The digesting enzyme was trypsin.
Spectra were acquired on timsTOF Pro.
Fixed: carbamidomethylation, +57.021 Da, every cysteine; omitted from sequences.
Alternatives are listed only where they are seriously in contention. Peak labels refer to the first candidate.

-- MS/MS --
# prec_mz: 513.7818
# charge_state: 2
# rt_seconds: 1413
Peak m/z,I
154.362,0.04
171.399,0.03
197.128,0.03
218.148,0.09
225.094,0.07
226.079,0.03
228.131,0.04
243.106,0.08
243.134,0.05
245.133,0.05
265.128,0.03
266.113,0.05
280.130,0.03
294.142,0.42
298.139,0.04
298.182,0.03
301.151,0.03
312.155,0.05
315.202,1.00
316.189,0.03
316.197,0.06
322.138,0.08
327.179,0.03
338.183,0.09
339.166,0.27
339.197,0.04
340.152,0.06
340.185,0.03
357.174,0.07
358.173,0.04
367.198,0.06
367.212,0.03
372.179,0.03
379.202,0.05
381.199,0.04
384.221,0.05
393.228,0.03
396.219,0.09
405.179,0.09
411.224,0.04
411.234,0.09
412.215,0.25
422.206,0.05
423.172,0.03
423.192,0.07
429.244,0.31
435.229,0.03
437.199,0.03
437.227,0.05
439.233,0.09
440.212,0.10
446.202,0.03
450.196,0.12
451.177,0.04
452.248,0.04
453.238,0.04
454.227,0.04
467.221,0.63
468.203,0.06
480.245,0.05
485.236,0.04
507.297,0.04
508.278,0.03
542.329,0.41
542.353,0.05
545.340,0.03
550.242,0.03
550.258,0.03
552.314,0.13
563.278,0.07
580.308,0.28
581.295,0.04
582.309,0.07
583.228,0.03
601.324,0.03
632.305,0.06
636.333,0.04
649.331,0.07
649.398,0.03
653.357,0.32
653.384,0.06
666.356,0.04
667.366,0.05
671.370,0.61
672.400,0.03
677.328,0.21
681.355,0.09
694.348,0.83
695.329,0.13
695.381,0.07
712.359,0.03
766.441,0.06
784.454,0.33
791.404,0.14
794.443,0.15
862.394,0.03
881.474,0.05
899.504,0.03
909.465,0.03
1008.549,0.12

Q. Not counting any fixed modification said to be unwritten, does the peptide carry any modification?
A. The answer is no.

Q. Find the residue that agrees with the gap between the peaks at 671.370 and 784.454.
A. The residue mass of leucine or isoleucine (L/I) is 113.084, which matches the gap of 113.084.

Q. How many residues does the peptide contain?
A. Peptide length = 9 residues.

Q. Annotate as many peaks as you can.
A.
- 218.148: y2 +AK
- 315.202: y3 +P
- 429.244: y4 +N
- 542.329: y5 +L
- 671.370: y6 +E
- 784.454: y7 +L
- 243.106: b2 +QN
- 485.236: b4 +LE
- 712.359: b6 +LN
- 411.234: y4-H2O
- 412.215: y4-NH3
- 653.357: y6-H2O
- 327.179: y6-H2O 2+
- 766.441: y7-H2O
- 384.221: y7-NH3 2+
- 881.474: y8-NH3
- 226.079: b2-NH3
- 338.183: b3-H2O
- 339.166: b3-NH3
- 467.221: b4-H2O
- 468.203: b4-NH3
- 580.308: b5-H2O
- 581.295: b5-NH3
- 694.348: b6-H2O
- 695.329: b6-NH3
- 791.404: b7-H2O
- 228.131: internal-NL
- 243.134: internal-LE
- 357.174: internal-NLE
- 454.227: internal-ELNP

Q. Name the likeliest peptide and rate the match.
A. QNLELNPAK [0.99]

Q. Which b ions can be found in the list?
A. b2, b4 and b6.

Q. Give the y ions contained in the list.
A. y2, y3, y4, y5, y6 and y7.